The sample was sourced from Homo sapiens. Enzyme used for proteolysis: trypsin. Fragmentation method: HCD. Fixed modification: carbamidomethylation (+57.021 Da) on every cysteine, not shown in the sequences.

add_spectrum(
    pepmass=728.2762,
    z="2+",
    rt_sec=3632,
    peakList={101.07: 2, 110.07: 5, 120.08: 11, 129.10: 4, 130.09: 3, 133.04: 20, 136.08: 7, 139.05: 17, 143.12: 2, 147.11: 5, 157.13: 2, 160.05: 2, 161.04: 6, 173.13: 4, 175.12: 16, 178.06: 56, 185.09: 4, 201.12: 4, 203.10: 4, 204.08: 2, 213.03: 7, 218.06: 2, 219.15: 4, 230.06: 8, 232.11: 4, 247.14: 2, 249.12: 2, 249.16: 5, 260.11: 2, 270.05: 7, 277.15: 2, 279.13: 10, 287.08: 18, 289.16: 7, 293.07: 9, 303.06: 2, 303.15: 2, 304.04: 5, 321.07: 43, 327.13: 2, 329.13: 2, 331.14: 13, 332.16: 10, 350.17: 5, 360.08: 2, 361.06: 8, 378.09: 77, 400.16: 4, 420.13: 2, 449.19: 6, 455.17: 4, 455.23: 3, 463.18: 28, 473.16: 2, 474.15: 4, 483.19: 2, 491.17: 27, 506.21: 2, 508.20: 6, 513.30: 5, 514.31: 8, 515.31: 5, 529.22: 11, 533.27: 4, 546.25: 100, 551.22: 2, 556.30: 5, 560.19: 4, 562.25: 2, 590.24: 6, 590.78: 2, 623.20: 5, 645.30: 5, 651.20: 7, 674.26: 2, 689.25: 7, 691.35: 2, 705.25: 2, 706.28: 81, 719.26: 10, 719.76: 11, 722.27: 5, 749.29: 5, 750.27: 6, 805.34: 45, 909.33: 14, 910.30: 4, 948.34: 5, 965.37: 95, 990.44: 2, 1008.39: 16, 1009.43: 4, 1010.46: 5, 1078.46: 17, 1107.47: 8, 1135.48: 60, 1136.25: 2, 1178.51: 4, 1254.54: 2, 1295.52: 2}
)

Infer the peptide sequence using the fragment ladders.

The precursor at m/z 728.2762, charge 2+, has a neutral mass of 1454.538 Da.

y ions read from the C-terminal end; the starting point is water plus a proton (19.018):
y1 175.12: +156.10 = R
y2 289.16: +114.04 = N
y3 449.19: +160.03 = C(+57.02)
y4 546.25: +97.06 = P
y5 706.28: +160.03 = C(+57.02)
y6 805.34: +99.06 = V
y7 965.37: +160.03 = C(+57.02)
y8 1078.46: +113.09 = L/I
y9 1135.48: +57.02 = G
y10 1295.52: +160.04 = C(+57.02)
Last y -> MH+ (whole peptide): 160.03 = C(+57.02)

b series (read from the N-terminus; start 1.007, a proton):
b2 321.07: +320.06 = tentatively C(+57.02) + C(+57.02)
b3 378.09: +57.02 = G
b4 491.17: +113.08 = L/I
b5 651.20: +160.03 = C(+57.02)
b6 750.27: +99.07 = V
b7 910.30: +160.03 = C(+57.02)

CCGLCVCPCNR matches; calculated mass 1454.535 Da. The ladders do not distinguish L from I.

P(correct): 0.99
Ions assigned: 175.12 (y1), 289.16 (y2), 449.19 (y3), 546.25 (y4), 706.28 (y5), 805.34 (y6), 965.37 (y7), 483.19 (y7^2+), 1078.46 (y8), 1135.48 (y9), 1295.52 (y10), 321.07 (b2), 378.09 (b3), 491.17 (b4), 651.20 (b5), 750.27 (b6), 910.30 (b7), 529.22 (y4-NH3), 689.25 (y5-NH3), 948.34 (y7-NH3), 303.06 (b2-H2O), 360.08 (b3-H2O), 473.16 (b4-H2O), 133.04 (a1), 293.07 (a2), 463.18 (a4), 722.27 (a6), 719.76 (parent-NH3^2+), 218.06 (CG internal), 232.11 (CV-CO internal), 260.11 (CV internal), 331.14 (CGL internal), 420.13 (CVC internal)